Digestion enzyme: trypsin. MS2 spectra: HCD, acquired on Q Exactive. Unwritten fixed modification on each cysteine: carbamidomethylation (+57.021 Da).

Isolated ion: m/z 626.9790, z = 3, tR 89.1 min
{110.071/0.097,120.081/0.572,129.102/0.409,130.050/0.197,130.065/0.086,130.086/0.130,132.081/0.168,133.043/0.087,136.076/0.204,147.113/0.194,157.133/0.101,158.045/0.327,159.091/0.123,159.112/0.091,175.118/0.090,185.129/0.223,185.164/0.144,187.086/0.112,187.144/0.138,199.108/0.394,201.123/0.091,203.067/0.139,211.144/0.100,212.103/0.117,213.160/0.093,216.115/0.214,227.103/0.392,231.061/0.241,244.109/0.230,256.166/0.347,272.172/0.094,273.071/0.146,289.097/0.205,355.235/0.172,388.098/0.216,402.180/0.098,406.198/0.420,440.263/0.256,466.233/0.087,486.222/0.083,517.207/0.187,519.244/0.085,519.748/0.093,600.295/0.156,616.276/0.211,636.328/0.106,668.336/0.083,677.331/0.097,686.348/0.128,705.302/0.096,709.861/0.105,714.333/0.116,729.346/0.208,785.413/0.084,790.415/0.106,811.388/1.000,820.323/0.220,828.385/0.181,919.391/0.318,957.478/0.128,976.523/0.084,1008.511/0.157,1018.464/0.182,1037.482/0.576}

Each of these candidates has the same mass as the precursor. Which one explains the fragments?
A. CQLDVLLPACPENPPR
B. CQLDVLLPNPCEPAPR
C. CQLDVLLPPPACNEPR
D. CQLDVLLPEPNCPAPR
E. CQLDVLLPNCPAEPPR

D = CQLDVLLPEPNCPAPR. The b and y ion matches total 9 for A, 10 for B, 9 for C, 13 for D and 9 for E.

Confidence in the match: confident, 99%
Fragment ions: 133.043 [a1], 175.118 [y1], 272.172 [y2], 289.097 [b2], 402.180 [b3], 406.198 [y7^2], 440.263 [y4], 517.207 [b4], 519.244 [y9^2], 519.748 [y9^2+i], 600.295 [y5], 616.276 [b5], 714.333 [y6], 811.388 [y7], 1037.482 [y9]